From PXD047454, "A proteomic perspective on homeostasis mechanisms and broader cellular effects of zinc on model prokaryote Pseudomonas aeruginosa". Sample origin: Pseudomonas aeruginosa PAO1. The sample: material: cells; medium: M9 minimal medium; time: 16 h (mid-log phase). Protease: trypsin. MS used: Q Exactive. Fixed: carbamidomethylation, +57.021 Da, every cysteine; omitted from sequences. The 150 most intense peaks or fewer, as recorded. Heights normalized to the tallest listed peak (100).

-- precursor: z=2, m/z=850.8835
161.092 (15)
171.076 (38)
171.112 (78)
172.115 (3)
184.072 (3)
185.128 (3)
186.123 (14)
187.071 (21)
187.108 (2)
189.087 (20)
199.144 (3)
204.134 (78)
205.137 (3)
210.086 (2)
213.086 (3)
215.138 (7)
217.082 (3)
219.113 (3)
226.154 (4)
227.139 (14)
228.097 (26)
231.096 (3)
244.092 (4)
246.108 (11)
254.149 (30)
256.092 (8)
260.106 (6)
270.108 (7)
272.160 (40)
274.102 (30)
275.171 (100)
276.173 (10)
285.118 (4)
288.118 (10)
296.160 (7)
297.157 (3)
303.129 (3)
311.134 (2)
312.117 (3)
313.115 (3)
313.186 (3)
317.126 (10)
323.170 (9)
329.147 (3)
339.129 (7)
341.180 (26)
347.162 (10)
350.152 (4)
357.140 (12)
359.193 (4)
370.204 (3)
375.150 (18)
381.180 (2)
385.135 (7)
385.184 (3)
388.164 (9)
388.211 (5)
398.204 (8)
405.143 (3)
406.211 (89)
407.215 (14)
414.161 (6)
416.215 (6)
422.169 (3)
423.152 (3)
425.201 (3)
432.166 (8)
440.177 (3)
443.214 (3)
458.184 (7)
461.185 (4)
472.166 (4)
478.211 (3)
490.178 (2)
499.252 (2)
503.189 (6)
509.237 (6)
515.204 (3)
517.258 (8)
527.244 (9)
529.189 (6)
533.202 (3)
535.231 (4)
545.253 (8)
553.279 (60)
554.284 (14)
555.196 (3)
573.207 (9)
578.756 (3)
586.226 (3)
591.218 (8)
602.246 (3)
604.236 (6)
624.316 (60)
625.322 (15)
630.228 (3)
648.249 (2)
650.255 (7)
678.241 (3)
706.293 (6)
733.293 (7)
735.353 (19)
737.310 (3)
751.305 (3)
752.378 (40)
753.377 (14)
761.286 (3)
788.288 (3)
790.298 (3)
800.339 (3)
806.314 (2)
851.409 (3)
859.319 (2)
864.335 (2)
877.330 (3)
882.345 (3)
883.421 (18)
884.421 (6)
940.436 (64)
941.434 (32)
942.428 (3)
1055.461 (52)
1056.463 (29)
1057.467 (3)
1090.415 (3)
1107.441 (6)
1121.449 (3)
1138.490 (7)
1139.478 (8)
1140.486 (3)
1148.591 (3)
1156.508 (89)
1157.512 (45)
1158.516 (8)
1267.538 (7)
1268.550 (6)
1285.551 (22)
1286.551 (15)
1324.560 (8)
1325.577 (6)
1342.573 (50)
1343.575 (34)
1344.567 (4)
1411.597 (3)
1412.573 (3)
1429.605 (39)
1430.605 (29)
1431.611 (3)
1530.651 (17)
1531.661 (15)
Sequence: GITSGETDGMQAFMAGK
Confidence in the match: high, 99%
PTMs: none | Molecular formula: C70H113N19O26S2 | Error: -1.2 ppm | Intensity explained: 84% | Bonds covered: 14 of 16 | Protein's organism: Pseudomonas aeruginosa | Observed mass: 1699.752 Da
Assignments:
161.092 int(TS-CO)
171.076 int(TS-H2O)
171.112 b2
172.115 b2 13C
186.123 y2-H2O
187.071 int(GE)
187.108 y2-NH3
189.087 int(TS)
204.134 y2
205.137 y2 13C
213.086 int(ET-H2O)
215.138 int(IT)
217.082 int(TD)
219.113 int(AF)
228.097 int(TSG-H2O)
231.096 int(ET)
246.108 int(TSG)
254.149 b3-H2O
256.092 int(SGE-H2O)
260.106 int(MQ)
270.108 int(GET-H2O)
272.160 b3
274.102 int(SGE)
275.171 y3
276.173 y3 13C
288.118 int(GET)
317.126 int(GMQ)
341.180 b4-H2O
350.152 int(AFM)
359.193 b4
375.150 int(TSGE)
388.164 int(GMQA)
398.204 b5-H2O
405.143 int(TDGM)
406.211 y4
407.215 y4 13C
416.215 b5
478.211 int(MQAF)
517.258 a6
527.244 b6-H2O
545.253 b6
553.279 y5
554.284 y5 13C
578.756 y11^2+
624.316 y6
625.322 y6 13C
735.353 y7-NH3
752.378 y7
753.377 y7 13C
800.339 b9-H2O
883.421 y8
884.421 y8 13C
940.436 y9
941.434 y9 13C
1055.461 y10
1056.463 y10 13C
1057.467 y10 13C2
1138.490 y11-H2O
1139.478 y11-NH3
1140.486 y11-NH3 13C
1156.508 y11
1157.512 y11 13C
1158.516 y11 13C2
1267.538 y12-H2O
1268.550 y12-H2O 13C
1285.551 y12
1286.551 y12 13C
1324.560 y13-H2O
1342.573 y13
1343.575 y13 13C
1344.567 y13 13C2
1411.597 y14-H2O
1412.573 y14-NH3
1429.605 y14
1430.605 y14 13C
1431.611 y14 13C2
1530.651 y15
1531.661 y15 13C